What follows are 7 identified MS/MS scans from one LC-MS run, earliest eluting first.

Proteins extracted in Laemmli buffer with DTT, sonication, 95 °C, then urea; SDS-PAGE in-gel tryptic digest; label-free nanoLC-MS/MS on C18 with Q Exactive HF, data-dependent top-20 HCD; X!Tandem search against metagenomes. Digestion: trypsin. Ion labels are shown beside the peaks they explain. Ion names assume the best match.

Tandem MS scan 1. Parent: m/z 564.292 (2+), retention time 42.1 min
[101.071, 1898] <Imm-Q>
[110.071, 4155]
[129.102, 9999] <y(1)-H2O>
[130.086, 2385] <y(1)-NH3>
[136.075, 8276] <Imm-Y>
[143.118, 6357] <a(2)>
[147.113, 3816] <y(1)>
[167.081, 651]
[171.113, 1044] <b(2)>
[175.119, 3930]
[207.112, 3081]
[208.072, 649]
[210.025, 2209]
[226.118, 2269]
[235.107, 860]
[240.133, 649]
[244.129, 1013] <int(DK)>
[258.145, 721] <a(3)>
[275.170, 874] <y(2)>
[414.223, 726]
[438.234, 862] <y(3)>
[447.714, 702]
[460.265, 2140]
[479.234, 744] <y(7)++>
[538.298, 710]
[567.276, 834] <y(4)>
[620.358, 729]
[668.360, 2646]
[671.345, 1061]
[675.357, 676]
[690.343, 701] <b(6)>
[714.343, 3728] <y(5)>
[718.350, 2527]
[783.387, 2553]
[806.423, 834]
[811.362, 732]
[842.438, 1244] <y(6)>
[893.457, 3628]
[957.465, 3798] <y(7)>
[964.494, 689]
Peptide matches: {"AVDKFEYQK": "99%"}
Elemental formula: C52H78N12O16
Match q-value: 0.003

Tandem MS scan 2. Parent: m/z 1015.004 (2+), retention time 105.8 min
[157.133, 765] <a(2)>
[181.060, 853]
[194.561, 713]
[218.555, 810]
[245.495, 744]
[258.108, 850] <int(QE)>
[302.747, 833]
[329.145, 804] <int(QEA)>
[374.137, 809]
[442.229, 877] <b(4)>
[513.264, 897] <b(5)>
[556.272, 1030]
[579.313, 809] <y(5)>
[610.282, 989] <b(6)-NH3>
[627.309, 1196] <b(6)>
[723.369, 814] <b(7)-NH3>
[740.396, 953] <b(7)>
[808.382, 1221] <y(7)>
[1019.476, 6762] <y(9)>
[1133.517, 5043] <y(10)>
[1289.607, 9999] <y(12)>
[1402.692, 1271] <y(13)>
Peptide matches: {"AIQEANIGVNPNNDGDFIK": "90%"}
Elemental formula: C87H137N25O31
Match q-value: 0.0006

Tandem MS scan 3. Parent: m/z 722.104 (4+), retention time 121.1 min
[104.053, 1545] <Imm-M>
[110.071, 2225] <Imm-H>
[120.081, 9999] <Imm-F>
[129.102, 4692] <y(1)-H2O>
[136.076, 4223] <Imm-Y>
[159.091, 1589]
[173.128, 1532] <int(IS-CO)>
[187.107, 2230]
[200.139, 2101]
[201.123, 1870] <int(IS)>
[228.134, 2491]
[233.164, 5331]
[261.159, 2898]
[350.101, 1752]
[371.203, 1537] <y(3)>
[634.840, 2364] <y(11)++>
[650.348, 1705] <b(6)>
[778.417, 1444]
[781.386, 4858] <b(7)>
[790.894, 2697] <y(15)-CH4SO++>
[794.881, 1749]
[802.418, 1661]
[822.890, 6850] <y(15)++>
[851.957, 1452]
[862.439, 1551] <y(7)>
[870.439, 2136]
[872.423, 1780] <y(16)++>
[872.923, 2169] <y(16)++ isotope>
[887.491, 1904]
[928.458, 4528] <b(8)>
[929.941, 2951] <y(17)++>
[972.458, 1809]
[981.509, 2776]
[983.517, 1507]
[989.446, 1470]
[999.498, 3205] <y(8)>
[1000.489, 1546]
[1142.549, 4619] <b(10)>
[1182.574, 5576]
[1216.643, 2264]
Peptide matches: {"KITSYGMFVDVGGM[Oxidation]DGLVHYSQISHK": "90%"}
Elemental formula: C128H197N33O39S2
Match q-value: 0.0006

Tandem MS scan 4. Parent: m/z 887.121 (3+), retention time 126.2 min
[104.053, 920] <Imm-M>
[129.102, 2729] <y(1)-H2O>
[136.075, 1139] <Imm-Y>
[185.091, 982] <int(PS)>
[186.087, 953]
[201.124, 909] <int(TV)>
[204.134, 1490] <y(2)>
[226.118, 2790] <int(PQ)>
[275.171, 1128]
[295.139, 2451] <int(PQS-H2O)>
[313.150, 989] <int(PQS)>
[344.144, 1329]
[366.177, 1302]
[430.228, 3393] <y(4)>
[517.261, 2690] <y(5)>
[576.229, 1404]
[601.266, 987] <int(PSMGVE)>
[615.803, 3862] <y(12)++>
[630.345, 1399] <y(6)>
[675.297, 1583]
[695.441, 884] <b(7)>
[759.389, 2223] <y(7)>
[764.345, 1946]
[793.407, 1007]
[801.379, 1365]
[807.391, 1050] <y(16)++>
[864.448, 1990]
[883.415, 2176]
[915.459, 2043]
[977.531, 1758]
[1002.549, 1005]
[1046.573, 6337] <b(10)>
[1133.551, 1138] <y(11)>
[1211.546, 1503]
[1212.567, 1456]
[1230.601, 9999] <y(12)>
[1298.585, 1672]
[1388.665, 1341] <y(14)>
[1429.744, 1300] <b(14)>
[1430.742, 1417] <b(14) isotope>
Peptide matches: {"KITVGPVGYMPQSAPSMGVELSPEGK": "90%"}
Elemental formula: C117H191N29O37S2
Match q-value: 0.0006

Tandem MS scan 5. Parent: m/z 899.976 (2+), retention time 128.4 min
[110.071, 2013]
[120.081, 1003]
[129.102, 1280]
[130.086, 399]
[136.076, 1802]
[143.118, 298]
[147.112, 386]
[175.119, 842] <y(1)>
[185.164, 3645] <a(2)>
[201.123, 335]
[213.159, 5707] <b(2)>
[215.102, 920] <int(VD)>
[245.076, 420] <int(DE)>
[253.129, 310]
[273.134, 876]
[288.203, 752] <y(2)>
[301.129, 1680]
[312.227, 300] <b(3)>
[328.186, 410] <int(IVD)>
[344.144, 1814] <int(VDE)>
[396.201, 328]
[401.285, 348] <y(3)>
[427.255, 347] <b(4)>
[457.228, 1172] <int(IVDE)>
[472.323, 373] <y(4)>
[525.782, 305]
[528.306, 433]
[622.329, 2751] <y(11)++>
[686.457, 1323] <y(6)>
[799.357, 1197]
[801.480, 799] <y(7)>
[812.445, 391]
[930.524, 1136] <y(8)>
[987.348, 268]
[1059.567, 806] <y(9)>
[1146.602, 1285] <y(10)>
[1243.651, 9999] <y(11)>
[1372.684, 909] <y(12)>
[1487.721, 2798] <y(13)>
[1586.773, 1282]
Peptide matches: {"VIVDEPSEEDTIAILR": "99%"}
Elemental formula: C78H131N19O29
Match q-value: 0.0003

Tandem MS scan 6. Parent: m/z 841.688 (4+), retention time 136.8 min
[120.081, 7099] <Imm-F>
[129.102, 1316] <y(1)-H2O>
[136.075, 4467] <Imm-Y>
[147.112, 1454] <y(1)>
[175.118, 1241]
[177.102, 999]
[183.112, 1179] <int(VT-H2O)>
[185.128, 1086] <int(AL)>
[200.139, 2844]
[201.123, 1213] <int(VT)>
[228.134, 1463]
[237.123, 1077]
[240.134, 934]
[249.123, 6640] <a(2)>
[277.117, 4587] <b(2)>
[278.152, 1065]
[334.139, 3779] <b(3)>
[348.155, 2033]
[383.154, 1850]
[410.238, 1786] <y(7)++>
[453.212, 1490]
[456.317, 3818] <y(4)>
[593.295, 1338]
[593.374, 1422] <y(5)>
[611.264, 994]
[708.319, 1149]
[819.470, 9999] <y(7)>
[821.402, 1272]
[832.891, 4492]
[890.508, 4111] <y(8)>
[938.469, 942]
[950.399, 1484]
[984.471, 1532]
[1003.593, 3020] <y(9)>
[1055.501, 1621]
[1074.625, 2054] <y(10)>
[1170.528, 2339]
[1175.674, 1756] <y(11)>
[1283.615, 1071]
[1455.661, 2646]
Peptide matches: {"FEGFEVFTTRPDTIQGVTYTALAPEHPIVK": "90%"}
Elemental formula: C156H235N37O46
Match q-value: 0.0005

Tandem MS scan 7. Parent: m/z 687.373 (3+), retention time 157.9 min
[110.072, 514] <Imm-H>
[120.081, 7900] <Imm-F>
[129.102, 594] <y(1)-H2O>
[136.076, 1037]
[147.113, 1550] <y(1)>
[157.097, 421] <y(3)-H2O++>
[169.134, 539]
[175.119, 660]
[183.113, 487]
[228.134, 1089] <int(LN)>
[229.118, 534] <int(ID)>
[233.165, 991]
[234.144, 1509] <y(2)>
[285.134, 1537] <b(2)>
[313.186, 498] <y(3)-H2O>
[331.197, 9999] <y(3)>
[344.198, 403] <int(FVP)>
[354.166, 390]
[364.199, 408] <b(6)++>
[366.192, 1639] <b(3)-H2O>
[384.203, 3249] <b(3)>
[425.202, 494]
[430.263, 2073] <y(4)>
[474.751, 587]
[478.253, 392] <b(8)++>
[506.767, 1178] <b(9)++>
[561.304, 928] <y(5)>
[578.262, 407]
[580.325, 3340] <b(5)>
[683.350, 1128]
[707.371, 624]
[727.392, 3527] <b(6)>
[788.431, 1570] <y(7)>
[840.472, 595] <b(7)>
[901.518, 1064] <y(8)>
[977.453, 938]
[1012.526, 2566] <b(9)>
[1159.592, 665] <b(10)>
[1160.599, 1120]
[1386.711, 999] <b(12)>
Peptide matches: {"HFVPVFIDGFLNIMVPSK": "99%"}
Elemental formula: C100H150N22O23S
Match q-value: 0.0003